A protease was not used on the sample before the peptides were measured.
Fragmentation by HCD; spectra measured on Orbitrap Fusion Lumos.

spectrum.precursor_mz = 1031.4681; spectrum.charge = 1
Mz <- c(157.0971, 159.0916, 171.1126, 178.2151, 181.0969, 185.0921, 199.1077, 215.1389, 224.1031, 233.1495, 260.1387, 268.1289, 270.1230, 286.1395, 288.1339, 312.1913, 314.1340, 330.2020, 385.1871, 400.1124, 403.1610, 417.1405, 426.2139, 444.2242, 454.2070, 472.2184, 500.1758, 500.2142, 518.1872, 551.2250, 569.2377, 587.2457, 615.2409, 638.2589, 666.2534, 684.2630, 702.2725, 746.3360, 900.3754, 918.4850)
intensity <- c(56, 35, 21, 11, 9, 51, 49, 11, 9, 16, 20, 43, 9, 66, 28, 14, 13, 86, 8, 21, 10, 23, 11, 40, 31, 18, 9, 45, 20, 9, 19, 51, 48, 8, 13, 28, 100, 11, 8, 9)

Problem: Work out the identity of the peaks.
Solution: 233.1495 (y2 +TL); 330.2020 (y3 +P); 746.3360 (y6 +WDD); 185.0921 (b2 +SP); 286.1395 (b3 +T); 472.2184 (b4 +W); 587.2457 (b5 +D); 702.2725 (b6 +D); 900.3754 (b8 +PT); 215.1389 (y2-18); 312.1913 (y3-18); 454.2070 (b4-18); 569.2377 (b5-18); 684.2630 (b6-18); 157.0971 (a2); 444.2242 (a4); 171.1126 (int PT-28); 181.0969 (int PT-18); 199.1077 (int PT); 260.1387 (int TW-28); 270.1230 (int TW-18); 288.1339 (int TW); 314.1340 (int DPT); 385.1871 (int PTW); 403.1610 (int TWD); 417.1405 (int WDD); 500.2142 (int PTWD); 518.1872 (int TWDD); 615.2409 (int PTWDD); 159.0916 (immonium W)

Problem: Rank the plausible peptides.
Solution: SPTWDDPTL
Estimated confidence: high
Other contenders: n/a

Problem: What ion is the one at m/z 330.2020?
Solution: The peak at m/z 330.2020 belongs to y3, i.e. the last 3 residues (PTL), charge 1+.

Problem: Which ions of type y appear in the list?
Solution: y2, y3 and y6.

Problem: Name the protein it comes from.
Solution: G-protein coupled receptor family C group 5 member C (GPRC5C, Q9NQ84), residues 272 to 280.

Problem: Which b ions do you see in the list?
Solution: b2, b3, b4, b5, b6 and b8.